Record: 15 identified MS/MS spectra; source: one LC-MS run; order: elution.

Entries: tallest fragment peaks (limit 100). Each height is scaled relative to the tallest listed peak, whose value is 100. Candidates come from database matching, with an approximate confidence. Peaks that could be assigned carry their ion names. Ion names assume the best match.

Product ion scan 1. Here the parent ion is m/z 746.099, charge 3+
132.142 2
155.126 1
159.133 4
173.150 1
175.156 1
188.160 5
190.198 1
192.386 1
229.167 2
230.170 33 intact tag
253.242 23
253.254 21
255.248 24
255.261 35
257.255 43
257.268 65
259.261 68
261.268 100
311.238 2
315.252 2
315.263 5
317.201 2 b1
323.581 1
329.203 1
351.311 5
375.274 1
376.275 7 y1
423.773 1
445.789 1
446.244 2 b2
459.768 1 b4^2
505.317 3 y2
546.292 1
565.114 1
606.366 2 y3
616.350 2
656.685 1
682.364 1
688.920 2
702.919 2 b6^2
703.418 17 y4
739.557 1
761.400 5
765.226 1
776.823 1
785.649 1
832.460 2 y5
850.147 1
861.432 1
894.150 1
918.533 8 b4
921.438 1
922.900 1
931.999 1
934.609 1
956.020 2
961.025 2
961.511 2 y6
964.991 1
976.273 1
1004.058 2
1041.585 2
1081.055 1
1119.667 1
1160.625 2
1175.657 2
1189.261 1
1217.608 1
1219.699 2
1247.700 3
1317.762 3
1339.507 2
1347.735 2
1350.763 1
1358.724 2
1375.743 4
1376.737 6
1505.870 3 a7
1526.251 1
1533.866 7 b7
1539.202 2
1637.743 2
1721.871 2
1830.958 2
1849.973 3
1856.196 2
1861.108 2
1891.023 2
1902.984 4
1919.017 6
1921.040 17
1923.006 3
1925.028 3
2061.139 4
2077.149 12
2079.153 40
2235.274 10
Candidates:
1. [+229.1629]-SEK[+229.1629]DK[+229.1629]EEPTEK[+229.1629]	90%
Theoretical neutral mass: 2235.2770 Da | Cleavages seen: 9 of 10

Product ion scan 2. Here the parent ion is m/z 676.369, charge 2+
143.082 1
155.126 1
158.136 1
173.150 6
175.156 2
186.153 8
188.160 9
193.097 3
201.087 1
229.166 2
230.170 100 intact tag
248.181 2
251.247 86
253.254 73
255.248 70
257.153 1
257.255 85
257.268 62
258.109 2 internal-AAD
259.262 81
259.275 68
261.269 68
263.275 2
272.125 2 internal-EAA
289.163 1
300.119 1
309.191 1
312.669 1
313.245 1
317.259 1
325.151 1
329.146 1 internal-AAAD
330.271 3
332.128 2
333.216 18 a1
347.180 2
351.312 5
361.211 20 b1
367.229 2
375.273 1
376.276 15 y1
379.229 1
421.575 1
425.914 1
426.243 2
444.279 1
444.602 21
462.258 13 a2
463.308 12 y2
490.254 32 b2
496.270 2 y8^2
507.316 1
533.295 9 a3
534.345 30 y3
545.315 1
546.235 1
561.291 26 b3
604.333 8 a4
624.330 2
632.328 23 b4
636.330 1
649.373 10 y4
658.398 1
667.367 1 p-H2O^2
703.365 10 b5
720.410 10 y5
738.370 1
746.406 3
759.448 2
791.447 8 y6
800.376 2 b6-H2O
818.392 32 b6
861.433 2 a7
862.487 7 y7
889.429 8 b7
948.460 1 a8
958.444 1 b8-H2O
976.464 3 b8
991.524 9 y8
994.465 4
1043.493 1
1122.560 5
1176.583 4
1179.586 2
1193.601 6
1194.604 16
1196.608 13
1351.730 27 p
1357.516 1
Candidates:
1. [+229.1629]-MEAAADASK[+229.1629]	99%
Theoretical neutral mass: 1350.7219 Da | Cleavages seen: 8 of 8

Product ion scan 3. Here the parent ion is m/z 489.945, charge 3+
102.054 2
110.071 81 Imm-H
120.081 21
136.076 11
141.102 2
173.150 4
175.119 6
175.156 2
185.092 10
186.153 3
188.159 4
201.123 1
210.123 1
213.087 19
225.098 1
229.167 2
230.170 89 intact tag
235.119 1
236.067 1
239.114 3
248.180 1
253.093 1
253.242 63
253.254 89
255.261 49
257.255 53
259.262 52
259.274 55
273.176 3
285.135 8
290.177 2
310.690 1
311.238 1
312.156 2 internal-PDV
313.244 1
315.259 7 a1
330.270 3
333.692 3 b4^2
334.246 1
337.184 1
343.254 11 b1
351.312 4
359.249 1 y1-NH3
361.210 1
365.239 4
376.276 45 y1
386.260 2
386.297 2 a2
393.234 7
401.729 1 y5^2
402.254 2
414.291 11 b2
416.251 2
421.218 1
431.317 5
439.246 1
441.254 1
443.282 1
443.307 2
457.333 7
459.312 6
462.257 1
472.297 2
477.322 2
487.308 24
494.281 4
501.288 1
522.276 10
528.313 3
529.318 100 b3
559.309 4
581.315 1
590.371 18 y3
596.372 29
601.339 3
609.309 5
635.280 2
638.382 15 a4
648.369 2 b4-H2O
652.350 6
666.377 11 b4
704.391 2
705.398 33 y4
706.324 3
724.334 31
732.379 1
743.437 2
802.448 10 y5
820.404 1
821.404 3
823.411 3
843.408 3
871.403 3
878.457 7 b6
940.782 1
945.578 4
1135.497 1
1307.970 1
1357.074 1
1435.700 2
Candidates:
1. [+229.1629]-LADHPDVDK[+229.1629]	99%
Theoretical neutral mass: 1466.8135 Da | Cleavages seen: 7 of 8

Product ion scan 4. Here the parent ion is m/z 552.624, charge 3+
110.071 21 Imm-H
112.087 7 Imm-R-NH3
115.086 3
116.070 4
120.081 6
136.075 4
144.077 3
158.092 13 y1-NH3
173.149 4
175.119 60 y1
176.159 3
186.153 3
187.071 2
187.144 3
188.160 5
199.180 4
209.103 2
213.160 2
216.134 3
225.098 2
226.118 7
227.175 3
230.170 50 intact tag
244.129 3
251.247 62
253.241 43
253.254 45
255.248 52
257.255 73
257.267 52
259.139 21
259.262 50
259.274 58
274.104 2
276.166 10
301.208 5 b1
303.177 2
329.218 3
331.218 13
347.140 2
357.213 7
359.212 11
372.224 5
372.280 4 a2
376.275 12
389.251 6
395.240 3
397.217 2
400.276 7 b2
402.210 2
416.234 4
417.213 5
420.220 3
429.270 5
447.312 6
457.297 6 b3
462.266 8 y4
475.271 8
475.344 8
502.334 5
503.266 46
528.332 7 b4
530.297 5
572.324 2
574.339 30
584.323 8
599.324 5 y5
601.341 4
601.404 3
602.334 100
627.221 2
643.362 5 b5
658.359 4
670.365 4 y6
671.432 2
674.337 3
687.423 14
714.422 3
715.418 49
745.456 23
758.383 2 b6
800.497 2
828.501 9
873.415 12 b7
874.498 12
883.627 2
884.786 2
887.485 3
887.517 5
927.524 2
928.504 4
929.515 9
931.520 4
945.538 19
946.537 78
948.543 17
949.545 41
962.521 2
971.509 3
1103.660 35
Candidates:
1. [+229.1629]-AVGADDDLAHSSIR	90%
Theoretical neutral mass: 1654.8478 Da | Cleavages seen: 11 of 13

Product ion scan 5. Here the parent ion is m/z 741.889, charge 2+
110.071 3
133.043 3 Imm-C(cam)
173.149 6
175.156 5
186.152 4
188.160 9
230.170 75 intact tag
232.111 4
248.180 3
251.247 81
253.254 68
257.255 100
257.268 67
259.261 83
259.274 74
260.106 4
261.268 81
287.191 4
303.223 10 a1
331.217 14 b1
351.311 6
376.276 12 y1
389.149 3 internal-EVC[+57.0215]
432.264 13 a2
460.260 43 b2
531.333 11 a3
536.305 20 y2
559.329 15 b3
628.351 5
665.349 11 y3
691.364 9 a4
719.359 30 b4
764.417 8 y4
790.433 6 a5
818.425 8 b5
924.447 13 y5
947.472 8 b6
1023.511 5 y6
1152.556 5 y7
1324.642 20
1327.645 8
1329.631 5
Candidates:
1. [+229.1629]-TEVC[+57.0215]VEC[+57.0215]K[+229.1629]	99%
Theoretical neutral mass: 1481.7624 Da | Cleavages seen: 7 of 7

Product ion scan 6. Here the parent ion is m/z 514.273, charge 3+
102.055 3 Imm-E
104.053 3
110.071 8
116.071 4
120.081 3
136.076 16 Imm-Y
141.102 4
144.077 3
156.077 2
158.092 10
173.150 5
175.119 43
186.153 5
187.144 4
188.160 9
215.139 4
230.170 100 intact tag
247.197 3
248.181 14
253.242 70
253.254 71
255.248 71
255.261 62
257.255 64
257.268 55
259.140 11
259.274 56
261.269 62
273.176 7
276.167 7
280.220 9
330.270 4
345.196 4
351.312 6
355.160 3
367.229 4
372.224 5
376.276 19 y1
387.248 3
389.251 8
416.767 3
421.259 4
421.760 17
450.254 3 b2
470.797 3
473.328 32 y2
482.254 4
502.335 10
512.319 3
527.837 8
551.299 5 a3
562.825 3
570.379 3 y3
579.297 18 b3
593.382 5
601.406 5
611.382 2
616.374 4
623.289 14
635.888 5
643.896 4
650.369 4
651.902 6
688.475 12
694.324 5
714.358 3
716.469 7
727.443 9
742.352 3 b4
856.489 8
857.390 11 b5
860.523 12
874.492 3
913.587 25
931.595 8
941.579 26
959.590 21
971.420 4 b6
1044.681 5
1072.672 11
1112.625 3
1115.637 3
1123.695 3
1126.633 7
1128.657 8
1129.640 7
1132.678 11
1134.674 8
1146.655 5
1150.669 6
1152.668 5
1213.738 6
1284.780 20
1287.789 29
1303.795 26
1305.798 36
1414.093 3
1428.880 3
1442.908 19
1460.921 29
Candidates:
1. [+229.1629]-YGEYDNPPK[+229.1629]	90%
Theoretical neutral mass: 1539.7975 Da | Cleavages seen: 7 of 8

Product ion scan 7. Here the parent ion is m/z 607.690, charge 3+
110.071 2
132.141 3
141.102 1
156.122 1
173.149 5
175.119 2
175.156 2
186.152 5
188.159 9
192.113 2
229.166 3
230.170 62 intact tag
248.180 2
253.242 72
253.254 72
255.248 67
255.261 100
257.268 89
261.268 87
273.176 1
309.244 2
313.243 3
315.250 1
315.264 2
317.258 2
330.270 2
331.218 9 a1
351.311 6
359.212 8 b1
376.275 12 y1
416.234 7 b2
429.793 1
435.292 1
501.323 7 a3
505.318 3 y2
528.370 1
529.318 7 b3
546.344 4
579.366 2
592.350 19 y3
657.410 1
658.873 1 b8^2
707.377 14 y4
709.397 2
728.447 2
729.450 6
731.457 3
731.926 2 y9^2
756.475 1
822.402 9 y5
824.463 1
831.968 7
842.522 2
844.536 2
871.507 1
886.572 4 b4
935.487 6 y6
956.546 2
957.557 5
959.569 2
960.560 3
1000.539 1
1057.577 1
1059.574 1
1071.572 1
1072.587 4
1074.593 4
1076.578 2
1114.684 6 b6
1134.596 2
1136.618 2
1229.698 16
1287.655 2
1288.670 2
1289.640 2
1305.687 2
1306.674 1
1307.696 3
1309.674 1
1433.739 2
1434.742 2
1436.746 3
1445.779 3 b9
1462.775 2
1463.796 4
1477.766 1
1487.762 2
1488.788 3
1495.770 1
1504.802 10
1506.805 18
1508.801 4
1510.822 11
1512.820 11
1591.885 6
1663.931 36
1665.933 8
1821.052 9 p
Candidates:
1. [+229.1629]-EGLK[+229.1629]LDDSEK[+229.1629]	90%
Theoretical neutral mass: 1820.0500 Da | Cleavages seen: 9 of 9

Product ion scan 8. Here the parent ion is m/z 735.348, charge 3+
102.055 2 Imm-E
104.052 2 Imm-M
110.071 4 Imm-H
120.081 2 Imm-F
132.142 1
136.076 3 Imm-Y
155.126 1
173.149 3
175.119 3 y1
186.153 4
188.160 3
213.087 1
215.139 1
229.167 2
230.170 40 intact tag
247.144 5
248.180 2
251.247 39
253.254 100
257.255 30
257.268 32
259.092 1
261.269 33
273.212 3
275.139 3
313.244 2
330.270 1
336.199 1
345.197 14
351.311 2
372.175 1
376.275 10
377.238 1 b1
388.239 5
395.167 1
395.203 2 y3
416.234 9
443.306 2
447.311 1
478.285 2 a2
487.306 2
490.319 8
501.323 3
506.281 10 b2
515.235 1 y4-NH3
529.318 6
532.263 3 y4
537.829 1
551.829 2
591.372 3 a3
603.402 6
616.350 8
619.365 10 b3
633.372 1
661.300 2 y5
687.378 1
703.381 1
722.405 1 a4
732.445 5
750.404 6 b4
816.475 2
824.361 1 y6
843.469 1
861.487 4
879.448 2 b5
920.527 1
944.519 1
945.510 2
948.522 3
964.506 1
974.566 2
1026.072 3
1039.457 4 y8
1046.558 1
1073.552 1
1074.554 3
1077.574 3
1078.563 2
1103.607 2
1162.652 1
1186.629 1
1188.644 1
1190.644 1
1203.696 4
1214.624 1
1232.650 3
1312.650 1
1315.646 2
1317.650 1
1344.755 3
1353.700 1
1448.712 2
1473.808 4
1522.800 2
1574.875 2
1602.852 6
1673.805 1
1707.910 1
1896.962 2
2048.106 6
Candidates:
1. [+229.1629]-FELMETGQSQYEHGYR	90%
Theoretical neutral mass: 2203.0207 Da | Cleavages seen: 11 of 15
Probably mixed in: [+229.1629]-DAISK[+229.1629]EEIEEINK[+229.1629] (3+, m/z 735.76): 376.275 y1, 416.234 b2, 490.319 y2, 529.318 b3, 603.402 y3, 616.350 b4, 732.445 y4, 861.487 y5, 974.566 y6, 1103.607 y7, 1232.650 y8, 1602.852 b10

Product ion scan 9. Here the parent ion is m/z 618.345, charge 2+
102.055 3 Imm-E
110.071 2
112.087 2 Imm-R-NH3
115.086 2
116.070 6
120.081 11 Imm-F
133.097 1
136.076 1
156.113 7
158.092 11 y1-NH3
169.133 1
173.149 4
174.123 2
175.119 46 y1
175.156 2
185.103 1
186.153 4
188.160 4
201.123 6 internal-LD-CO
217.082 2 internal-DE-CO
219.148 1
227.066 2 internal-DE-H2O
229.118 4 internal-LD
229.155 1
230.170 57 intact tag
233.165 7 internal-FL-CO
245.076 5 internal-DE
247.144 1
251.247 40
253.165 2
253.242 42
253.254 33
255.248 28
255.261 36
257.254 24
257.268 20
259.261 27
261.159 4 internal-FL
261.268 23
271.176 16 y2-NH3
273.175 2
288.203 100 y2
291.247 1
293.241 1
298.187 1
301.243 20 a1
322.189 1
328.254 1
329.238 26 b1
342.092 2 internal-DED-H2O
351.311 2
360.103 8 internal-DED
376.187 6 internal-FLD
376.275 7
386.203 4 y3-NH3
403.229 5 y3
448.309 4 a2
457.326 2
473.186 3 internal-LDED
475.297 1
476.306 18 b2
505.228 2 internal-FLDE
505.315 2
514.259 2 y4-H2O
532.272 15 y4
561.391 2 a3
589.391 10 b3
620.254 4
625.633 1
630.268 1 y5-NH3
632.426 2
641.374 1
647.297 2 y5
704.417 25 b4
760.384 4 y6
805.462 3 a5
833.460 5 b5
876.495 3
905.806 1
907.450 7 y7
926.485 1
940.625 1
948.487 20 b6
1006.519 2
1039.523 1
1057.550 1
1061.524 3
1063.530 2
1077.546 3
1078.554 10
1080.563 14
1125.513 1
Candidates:
1. [+229.1629]-VFLDEDLR	99%
Theoretical neutral mass: 1234.6760 Da | Cleavages seen: 7 of 7

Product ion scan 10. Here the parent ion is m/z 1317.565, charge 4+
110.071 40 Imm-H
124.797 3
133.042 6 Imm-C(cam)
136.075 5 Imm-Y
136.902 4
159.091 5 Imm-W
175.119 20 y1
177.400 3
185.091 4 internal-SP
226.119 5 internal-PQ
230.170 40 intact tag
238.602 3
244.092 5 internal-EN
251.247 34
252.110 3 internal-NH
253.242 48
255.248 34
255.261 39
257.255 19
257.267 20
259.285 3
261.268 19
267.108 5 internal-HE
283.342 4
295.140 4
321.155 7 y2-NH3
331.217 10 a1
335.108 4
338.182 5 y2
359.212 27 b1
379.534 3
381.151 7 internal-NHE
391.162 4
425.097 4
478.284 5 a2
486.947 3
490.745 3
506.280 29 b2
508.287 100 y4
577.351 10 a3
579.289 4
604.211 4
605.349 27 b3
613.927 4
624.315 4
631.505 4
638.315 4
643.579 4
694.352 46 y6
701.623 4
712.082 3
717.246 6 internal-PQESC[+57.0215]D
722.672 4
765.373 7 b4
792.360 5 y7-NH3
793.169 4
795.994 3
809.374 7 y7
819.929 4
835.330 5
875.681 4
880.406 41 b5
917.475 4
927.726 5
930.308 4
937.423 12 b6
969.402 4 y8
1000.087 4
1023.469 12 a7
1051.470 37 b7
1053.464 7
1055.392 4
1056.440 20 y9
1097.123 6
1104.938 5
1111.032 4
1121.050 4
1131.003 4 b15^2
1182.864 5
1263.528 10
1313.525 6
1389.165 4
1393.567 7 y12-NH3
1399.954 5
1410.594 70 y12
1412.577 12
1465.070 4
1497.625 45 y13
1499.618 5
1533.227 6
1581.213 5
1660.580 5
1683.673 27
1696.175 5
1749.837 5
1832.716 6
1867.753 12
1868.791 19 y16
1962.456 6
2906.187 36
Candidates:
1. [+229.1629]-EFVC[+57.0215]DGNPDC[+57.0215]YDK[+229.1629]SDELEC[+57.0215]NHENIGQWSPQESC[+57.0215]DADGLYR	99%
Theoretical neutral mass: 5266.2327 Da | Cleavages seen: 18 of 39

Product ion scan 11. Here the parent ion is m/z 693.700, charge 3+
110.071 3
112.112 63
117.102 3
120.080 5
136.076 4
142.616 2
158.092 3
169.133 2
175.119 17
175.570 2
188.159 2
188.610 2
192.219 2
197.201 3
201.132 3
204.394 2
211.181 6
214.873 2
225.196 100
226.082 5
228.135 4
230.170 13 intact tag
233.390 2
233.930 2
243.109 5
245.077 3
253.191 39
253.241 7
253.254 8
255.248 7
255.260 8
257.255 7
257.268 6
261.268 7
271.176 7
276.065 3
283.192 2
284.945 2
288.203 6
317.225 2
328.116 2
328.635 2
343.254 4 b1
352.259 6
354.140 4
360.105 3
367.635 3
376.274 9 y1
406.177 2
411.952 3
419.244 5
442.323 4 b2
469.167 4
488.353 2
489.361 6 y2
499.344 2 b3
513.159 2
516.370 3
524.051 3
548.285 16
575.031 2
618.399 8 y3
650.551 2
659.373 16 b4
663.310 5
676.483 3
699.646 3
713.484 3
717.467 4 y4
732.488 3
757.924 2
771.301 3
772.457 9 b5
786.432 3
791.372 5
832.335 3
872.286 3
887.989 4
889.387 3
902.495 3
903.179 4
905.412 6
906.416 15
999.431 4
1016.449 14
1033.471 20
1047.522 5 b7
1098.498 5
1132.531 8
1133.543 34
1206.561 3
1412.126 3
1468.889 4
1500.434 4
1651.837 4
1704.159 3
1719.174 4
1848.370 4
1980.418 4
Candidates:
1. [+229.1629]-IVGC[+57.0215]LC[+57.0215]DEDAVEIK[+229.1629]	90%
Theoretical neutral mass: 2078.0794 Da | Cleavages seen: 10 of 13

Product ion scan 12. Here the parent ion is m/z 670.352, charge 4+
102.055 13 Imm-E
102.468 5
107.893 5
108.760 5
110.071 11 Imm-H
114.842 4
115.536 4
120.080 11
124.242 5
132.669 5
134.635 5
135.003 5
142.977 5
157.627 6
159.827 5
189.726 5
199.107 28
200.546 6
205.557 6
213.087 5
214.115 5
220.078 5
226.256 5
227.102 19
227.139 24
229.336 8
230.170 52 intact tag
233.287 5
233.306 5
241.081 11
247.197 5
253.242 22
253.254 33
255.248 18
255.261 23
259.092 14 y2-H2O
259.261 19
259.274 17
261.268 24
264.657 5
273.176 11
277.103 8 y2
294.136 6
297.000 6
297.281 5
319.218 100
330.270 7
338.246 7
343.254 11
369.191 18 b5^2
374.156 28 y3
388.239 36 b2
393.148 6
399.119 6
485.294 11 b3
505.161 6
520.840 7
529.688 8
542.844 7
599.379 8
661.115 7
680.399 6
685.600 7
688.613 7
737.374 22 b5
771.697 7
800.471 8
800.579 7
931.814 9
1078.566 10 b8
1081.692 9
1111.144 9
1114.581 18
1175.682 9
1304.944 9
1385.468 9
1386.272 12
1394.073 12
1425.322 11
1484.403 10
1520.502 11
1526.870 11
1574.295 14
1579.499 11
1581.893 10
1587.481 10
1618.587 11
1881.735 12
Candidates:
1. [+229.1629]-SAPHDLIDK[+229.1629]INDGELEVPEE	90%
Theoretical neutral mass: 2677.3852 Da | Cleavages seen: 6 of 19

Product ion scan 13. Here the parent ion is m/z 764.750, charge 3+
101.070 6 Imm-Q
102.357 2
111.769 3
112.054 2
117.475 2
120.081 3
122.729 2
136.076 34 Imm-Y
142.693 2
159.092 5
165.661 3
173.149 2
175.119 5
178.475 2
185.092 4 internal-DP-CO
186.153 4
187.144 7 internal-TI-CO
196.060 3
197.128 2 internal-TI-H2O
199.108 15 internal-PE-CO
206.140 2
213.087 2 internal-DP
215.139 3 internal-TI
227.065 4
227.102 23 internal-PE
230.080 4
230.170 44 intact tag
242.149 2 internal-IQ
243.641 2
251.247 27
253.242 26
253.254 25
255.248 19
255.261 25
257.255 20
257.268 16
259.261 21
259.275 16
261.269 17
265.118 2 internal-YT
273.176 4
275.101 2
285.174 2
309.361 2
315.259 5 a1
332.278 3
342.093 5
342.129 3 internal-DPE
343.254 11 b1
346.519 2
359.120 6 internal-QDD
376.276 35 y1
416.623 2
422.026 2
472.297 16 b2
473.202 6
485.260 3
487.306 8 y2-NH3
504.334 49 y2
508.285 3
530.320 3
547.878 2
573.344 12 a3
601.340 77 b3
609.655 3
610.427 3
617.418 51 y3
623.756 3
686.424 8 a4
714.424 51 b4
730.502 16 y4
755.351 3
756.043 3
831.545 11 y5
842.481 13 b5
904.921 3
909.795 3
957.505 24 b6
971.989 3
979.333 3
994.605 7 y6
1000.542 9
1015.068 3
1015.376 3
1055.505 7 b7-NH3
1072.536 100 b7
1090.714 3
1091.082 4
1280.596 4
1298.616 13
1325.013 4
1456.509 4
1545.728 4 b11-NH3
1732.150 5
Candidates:
1. [+229.1629]-IEEIQDDPEYTILQK[+229.1629]	99%
Theoretical neutral mass: 2291.2302 Da | Cleavages seen: 13 of 14

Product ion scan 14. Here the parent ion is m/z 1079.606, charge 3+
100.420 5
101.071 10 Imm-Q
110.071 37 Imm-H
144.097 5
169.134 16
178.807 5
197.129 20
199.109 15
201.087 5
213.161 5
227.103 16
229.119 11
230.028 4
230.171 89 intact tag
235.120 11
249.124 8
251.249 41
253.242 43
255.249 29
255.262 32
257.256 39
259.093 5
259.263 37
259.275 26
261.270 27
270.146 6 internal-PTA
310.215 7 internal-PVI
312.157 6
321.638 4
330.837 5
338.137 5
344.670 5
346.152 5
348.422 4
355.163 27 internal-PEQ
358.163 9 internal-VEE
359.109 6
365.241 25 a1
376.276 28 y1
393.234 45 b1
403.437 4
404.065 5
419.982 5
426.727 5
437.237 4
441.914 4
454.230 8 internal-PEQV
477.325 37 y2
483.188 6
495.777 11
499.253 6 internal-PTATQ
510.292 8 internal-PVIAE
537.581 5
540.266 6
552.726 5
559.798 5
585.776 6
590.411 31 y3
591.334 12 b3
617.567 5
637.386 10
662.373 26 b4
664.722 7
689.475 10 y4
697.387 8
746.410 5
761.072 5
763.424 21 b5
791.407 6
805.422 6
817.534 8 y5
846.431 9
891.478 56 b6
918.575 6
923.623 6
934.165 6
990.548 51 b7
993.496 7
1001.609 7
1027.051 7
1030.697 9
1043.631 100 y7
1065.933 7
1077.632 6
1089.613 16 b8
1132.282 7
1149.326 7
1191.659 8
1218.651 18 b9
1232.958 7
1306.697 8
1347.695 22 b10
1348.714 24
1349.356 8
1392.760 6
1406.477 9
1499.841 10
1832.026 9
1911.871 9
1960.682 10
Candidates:
1. [+229.1629]-YPTATQVVEEPVIAEVTHPEQVITK[+229.1629]	90%
Theoretical neutral mass: 3235.7746 Da | Cleavages seen: 15 of 24

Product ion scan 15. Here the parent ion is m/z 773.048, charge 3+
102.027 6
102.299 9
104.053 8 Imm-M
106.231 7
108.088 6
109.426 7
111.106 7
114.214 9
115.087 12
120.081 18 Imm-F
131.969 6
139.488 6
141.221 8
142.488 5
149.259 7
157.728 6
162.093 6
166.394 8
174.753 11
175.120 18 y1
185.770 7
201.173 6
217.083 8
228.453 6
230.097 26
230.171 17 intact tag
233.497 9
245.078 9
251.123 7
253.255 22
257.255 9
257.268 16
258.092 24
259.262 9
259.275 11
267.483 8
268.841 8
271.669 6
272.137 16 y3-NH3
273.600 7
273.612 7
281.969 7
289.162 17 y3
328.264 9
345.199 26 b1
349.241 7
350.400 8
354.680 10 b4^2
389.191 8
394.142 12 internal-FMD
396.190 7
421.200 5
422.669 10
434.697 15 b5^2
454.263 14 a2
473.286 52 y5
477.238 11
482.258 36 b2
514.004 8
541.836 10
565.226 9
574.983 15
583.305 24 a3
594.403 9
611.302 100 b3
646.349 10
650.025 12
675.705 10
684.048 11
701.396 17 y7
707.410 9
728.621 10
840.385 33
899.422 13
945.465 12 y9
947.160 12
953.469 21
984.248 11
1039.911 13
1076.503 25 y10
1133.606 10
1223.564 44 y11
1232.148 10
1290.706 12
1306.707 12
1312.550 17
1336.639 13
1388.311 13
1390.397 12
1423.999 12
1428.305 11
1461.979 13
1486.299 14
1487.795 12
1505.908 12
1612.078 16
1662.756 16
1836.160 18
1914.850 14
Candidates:
1. [+229.1629]-DHEPC[+57.0215]IIFMDEIDAIGGR	90%
Theoretical neutral mass: 2316.1081 Da | Cleavages seen: 12 of 17

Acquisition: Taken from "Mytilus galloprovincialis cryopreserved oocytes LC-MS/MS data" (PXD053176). The sample is from Mytilus galloprovincialis. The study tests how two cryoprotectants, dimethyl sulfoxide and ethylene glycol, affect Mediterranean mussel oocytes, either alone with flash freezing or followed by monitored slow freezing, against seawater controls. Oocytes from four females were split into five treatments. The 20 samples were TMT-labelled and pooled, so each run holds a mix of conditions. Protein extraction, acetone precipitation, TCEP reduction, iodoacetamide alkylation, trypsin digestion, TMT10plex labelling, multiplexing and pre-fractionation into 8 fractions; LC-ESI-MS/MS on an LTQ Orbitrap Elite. Conditions of this sample: material: oocytes; multiplexed conditions: seawater control, DMSO 1.5 M, ethylene glycol 1.5 M, each cryoprotectant with flash freezing or monitored slow freezing; fraction: 3. The enzyme used for digestion was trypsin. Analysis was carried out on LTQ Orbitrap Elite.